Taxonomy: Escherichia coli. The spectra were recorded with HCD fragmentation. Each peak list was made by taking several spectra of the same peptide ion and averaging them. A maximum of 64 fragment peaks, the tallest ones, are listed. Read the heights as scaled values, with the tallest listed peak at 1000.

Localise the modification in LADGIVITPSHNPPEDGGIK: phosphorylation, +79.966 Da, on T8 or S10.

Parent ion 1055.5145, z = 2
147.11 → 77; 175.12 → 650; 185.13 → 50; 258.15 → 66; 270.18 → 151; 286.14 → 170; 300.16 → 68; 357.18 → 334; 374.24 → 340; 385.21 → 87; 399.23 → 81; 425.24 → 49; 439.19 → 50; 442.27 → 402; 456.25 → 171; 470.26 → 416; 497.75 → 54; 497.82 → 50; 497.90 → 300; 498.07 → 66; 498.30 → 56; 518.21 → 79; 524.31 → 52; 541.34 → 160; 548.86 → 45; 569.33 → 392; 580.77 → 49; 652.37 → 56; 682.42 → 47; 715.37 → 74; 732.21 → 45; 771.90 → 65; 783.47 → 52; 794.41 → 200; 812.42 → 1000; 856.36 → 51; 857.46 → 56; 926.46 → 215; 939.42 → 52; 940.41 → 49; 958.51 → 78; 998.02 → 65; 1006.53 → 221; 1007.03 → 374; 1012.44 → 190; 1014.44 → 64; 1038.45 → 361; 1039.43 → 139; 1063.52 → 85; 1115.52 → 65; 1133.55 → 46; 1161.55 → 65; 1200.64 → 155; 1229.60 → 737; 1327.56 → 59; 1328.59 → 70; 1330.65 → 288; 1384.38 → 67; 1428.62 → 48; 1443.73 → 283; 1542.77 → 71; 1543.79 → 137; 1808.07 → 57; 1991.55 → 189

LADGIVITPS[Phospho]HNPPEDGGIK, modified at S10. The assignment to S10 agrees with b8 at 783.47 and y12 at 1327.56, while the assignment to T8 does not.

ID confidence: 99%
Peak identities: 147.11 y1, 185.13 b2, 270.18 internal GIV, 286.14 internal DGI, 300.16 b3, 357.18 b4, 374.24 y4, 385.21 internal DGIV, 439.19 internal PPED, 442.27 a5, 470.26 b5, 541.34 a6, 569.33 b6, 682.42 b7, 715.37 y7, 771.90 y15-H3PO4++, 783.47 b8, 794.41 y8-H2O, 812.42 y8, 926.46 y9, 1006.53 parent-H3PO4++, 1007.03 parent-H3PO4++ M+1, 1063.52 y10, 1200.64 b12-H3PO4, 1229.60 y12-H3PO4, 1327.56 y12, 1328.59 y12 M+1, 1330.65 y13-H3PO4, 1428.62 y13, 1443.73 y14-H3PO4